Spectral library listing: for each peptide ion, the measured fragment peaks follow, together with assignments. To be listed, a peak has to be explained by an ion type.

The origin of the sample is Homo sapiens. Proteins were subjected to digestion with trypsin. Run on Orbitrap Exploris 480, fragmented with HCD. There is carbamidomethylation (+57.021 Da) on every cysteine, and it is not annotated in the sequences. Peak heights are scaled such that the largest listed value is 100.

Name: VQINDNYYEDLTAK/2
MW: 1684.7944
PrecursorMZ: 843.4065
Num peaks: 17
129.103 9 y_1-H2O
136.076 13 Y immonium
147.113 11 y_1
200.140 11 a_2
211.108 25 b_2-NH3
218.151 8 y_2
228.134 100 b_2
319.198 11 y_3
432.283 10 y_4
547.308 12 y_5
676.350 14 y_6
839.412 29 y_7
1002.479 15 y_8
1116.524 13 y_9
1231.555 16 y_10
1345.599 38 y_11
1458.683 35 y_12
Confidence in the match: almost certain, 99%